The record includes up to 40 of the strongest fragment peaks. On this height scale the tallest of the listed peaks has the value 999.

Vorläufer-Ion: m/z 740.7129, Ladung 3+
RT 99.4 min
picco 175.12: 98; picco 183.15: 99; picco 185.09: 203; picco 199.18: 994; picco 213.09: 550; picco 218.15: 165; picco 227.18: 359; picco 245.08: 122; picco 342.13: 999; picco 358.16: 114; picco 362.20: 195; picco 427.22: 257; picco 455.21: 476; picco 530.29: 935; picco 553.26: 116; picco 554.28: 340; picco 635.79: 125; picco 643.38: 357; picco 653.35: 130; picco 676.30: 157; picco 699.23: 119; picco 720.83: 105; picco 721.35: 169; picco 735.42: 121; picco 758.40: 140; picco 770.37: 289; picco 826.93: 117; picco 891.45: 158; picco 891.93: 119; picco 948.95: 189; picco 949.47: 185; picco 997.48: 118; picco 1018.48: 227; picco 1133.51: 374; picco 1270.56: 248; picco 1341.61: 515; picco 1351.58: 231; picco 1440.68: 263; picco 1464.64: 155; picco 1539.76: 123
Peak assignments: 218.15: y_2 +AK; 362.20: y_4 +GS; 530.29: y_6 +PA; 643.38: y_7 +L; 758.40: y_8 +D; 1018.48: y_10 +EM; 1133.51: y_11 +D; 1270.56: y_12 +H; 635.79: y_12^2+; 1341.61: y_13 +A; 1440.68: y_14 +V; 720.83: y_14^2+; 1539.76: y_15 +V; 770.37: y_15^2+; 826.93: y_16^2+ +I; 891.45: y_17^2+ +E; 948.95: y_18^2+ +D; 997.48: y_19^2+ +P; 227.18: b_2 +IL; 949.47: b_18-18^2+; 199.18: a_2; 185.09: PD-28 internal; 213.09: PD internal; 245.08: DE internal; 342.13: PDE internal; 358.16: DEI internal; 455.21: LPDE internal; 554.28: PDEIV internal; 653.35: PDEIVV internal
Call: ILPDEIVVAHDEMDLPAGSAK - high, 99%
PTMs: none | Formula: C97H158N24O33S | Precursor mass error: +1.1 ppm | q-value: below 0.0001 | Protein: Peptidyl-tRNA hydrolase (pth, Q1LRQ3) | Residues: 83-103 | Species: Cupriavidus metallidurans | Order not shown by the fragments: E12-M13, P16-A17, G18-S19, A20-K21

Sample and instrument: The analysed material came from Cupriavidus metallidurans CH34. Conditions of this sample: medium: Tris-buffered mineral salt medium with sodium gluconate. The digesting enzyme was trypsin. Instrument: Orbitrap Exploris 480, HCD.